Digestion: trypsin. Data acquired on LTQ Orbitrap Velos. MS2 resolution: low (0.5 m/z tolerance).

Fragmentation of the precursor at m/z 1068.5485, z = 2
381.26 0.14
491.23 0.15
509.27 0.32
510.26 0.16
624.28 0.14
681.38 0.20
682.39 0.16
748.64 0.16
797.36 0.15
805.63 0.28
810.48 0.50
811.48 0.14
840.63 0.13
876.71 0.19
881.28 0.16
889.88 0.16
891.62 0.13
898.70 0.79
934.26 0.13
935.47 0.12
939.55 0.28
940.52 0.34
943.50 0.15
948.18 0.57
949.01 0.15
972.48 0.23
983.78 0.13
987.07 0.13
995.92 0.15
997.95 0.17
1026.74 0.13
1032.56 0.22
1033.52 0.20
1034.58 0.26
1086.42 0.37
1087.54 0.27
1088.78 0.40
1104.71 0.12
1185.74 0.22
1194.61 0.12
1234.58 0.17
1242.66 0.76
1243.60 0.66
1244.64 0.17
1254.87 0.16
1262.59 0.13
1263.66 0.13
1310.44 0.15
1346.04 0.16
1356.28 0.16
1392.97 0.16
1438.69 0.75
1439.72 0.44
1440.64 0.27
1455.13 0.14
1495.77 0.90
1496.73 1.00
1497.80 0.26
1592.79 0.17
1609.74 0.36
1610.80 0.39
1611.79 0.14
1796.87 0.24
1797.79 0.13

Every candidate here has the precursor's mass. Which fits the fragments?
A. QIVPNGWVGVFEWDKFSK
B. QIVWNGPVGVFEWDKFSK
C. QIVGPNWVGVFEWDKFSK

B, which is QIVWNGPVGVFEWDKFSK. Matching b and y ions: 11 for A, 16 for B and 11 for C.

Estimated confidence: 0.99
Ions assigned:
y3: 381.26
y4: 509.27
y6: 810.48
y7: 939.55
y8: 1086.42
y9: 1185.74
y10: 1242.66
y12: 1438.69
y13: 1495.77
y13 2+: 748.64
y14: 1609.74
y14 2+: 805.63
y15 2+: 898.70
y16 2+: 948.18
y4-H2O: 491.23
y14-NH3: 1592.79
b6-NH3: 681.38
b10-H2O: 1032.56
y5 or b5-NH3: 624.28
y6 isotope: 811.48
y8 isotope: 1087.54
y10 isotope: 1243.60
y12 isotope: 1439.72
y13 isotope: 1496.73
y14 isotope: 1610.80